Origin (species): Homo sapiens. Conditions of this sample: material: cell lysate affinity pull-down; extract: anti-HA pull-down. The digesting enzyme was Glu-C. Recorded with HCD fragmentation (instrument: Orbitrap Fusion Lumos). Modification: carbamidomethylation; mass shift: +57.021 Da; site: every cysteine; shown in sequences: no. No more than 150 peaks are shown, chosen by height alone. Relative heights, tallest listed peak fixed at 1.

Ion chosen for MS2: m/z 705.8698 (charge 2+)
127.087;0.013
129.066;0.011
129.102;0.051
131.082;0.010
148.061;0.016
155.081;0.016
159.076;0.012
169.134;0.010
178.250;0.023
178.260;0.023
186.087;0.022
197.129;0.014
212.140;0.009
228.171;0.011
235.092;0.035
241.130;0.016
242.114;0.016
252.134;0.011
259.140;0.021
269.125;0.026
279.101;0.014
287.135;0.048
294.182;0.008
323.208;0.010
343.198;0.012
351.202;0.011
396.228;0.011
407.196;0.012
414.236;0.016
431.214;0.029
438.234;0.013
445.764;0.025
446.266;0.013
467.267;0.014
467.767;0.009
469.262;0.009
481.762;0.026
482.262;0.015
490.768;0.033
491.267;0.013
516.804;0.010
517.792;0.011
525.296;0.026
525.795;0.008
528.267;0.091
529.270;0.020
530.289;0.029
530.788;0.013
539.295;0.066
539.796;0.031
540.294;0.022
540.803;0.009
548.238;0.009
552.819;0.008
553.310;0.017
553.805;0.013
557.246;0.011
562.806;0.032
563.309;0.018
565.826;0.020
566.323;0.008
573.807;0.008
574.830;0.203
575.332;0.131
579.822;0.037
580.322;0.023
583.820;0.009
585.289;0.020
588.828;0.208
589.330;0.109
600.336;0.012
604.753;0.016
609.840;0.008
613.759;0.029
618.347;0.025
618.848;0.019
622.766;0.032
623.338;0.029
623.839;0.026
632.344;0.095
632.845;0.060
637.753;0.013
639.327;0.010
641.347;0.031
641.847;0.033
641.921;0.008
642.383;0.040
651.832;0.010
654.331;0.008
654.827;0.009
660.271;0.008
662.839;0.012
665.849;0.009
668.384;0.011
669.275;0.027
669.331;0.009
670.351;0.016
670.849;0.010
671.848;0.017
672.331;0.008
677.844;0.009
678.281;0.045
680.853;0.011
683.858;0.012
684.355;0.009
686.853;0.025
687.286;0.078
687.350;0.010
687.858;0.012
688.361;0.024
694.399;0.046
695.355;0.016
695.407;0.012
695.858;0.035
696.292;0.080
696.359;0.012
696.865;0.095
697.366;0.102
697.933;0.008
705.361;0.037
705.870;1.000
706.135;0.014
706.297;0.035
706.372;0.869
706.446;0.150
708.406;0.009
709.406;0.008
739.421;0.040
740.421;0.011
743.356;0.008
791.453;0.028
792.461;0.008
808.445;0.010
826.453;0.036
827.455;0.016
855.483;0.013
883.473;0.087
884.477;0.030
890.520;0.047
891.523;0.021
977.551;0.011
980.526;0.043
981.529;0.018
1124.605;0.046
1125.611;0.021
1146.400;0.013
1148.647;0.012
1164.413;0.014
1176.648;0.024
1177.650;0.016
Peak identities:
ion	m/z
int GP-CO	127.087
b2	129.066
int GT-CO	131.082
y1	148.061
int GP	155.081
int GT	159.076
int PV-CO	169.134
b3	186.087
int PV	197.129
y2	235.092
int SGP	242.114
int GPP	252.134
a4	259.140
b4-H2O	269.125
b4	287.135
int PPV	294.182
int GPPV	351.202
y4	431.214
b11-H2O²⁺	481.762
b11-H2O²⁺ 13C	482.262
b11²⁺	490.768
b11²⁺ 13C	491.267
y5	528.267
y5 13C	529.270
b12-H2O²⁺	530.289
b12-H2O²⁺ 13C	530.788
b12²⁺	539.295
b12²⁺ 13C	539.796
b12²⁺ 13C2	540.294
y11²⁺	562.806
y11²⁺ 13C	563.309
b13-H2O²⁺	579.822
b13-H2O²⁺ 13C	580.322
y6	585.289
b13²⁺	588.828
b13²⁺ 13C	589.330
b14-H2O²⁺	623.338
b14-H2O²⁺ 13C	623.839
b14²⁺	632.344
b14²⁺ 13C	632.845
y13²⁺	641.847
b7	668.384
y14²⁺	670.351
y14²⁺ 13C	670.849
p-H2O²⁺	696.865
p-H2O²⁺ 13C	697.366
p²⁺	705.870
p²⁺ 13C	706.372
b8	739.421
b8 13C	740.421
y8	743.356
b9-H2O	808.445
b9	826.453
b9 13C	827.455
a10	855.483
b10	883.473
b10 13C	884.477
b11	980.526
b11 13C	981.529
y11	1124.605
y11 13C	1125.611
a13	1148.647
b13	1176.648
b13 13C	1177.650
Top candidate: AGGTPRKASGPPVSE [near certain]
Modified residues: none
Molecular formula: C59H99N19O21
Calculated monoisotopic mass: 1409.7263 Da
Share of listed intensity explained: 66%
From protein: Histone H1.2 (H1-2, P16403)
Position in protein: 28-42
Organism: Homo sapiens
Cleavage: one end was not made by the enzyme